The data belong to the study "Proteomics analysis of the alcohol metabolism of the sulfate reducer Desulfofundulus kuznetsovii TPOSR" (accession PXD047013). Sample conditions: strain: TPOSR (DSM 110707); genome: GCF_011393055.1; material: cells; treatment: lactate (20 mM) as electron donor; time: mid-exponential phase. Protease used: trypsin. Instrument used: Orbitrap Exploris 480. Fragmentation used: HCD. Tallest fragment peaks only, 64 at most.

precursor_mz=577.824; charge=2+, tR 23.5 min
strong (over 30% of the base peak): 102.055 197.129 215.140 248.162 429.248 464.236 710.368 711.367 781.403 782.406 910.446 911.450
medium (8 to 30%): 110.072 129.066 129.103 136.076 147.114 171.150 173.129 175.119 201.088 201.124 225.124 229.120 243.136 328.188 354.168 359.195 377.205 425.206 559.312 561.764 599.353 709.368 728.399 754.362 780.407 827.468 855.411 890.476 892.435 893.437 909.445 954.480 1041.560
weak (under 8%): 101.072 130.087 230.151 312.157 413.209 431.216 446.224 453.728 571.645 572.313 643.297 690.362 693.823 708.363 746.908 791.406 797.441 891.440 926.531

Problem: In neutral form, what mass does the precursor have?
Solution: A neutral mass of 1153.633 Da follows from (m/z − 1.00728) × 2.

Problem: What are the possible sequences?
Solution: {"IDVVEGIPQGK": 0.90}

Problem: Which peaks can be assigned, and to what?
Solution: imm. Q (101.07), imm. E (102.06), y1-H2O (129.10), y1-NH3 (130.09), y1 (147.11), a2 (201.12), b2 (229.12), b3 (328.19), y4 (429.25), y6 (599.35), y7-NH3 (711.37), y7 (728.40), y8 (827.47), y9 (926.53), y10 (1041.56)

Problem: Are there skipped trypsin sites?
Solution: No, none.